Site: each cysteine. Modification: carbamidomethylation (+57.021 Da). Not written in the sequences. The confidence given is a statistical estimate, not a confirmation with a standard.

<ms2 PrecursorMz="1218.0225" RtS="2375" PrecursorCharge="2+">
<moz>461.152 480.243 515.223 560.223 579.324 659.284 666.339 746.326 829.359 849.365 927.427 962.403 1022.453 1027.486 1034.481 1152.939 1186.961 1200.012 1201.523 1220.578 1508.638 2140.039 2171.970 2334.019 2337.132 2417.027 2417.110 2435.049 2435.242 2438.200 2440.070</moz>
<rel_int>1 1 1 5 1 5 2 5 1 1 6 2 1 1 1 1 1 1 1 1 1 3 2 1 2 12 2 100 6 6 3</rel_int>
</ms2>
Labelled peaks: 461.15 = b4, 480.24 = y4, 560.22 = b5, 579.32 = y5, 659.28 = b6, 666.34 = y6, 746.33 = b7, 829.36 = b8-H2O, 927.43 = y8, 962.40 = b9, 1508.64 = b14, 2334.02 = y21, 2435.05 = precursor
Top candidate: TEDDVVSTDFNGEVCTSVFDAK, probability 90%
Modifications: only the fixed ones; Molecular formula: C102H155N25O42S; Error: -7.3 ppm; From protein: Glyceraldehyde-3-phosphate dehydrogenase A (gapA, P0A9B4); Protein positions: 275-296; Protein's organism: Escherichia coli; Peptide ends: one end was not made by the enzyme; Order not shown by the fragments: E2-D4, T8-D9, F10-V14, C15-T16, F19-K22

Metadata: Species listed for the study: Saccharomyces cerevisiae and Escherichia coli str. K-12 substr. W3110. The sample: extract: newly synthesised protein eluate (amino acid-blocked streptavidin beads). Protein digestion was performed with trypsin. Recorded on Bruker Daltonics timsTOF series.